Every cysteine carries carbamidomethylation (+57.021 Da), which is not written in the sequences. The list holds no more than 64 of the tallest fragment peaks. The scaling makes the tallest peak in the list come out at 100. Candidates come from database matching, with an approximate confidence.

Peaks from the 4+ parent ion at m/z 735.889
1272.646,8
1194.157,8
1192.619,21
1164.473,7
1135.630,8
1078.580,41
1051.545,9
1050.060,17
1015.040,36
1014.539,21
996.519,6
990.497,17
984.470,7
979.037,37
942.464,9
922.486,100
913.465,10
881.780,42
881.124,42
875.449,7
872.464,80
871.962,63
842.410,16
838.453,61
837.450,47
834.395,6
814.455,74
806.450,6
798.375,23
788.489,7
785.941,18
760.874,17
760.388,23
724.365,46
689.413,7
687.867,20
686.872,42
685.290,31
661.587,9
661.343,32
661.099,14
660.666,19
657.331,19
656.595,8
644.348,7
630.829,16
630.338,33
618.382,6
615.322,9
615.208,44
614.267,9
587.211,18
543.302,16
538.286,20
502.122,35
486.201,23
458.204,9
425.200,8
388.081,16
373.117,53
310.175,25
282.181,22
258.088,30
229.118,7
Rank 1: VSLPCDLGAALTDGVVLCHLANHVRPR
ID confidence: 0.99
Mods: only the fixed ones | Calculated mass: 2939.5222 Da | Matched intensity: 51% | Cleavages seen: 13 of 26 | Source protein: DISP complex protein LRCH3 (LRCH3, Q96II8) | Species: Homo sapiens | Precursor neutral mass: 2939.527 Da | Residues whose order the peaks leave open: V1-L3, D6-L7, C18-R27
Fragment matches: 630.338 [y10^2+]; 686.872 [y11^2+]; 785.941 [y13^2+]; 814.455 [y14^2+]; 543.302 [y14^3+]; 871.962 [y15^2+]; 922.486 [y16^2+]; 615.322 [y16^3+]; 979.037 [y17^2+]; 1014.539 [y18^2+]; 1050.060 [y19^2+]; 1078.580 [y20^2+]; 1192.619 [y22^2+]; 1272.646 [y23^2+]; 881.124 [y24^3+]; 842.410 [b8]; 984.470 [b10]; 282.181 [b3-H2O]; 373.117 [int PCD]; 458.204 [int SLPC]; 486.201 [int LPCD]; 872.464 [y15^2+ isotope]; 1015.040 [y18^2+ isotope]

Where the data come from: The sample material stems from Homo sapiens. Conditions of this sample: strain: K562; treatment: none (nuclear proteome); extract: nuclear extract, FASP digest; method: label-free, SAX fractionation; fraction: SAX pH 3. Digestion protease: trypsin. Precursors were fragmented using HCD.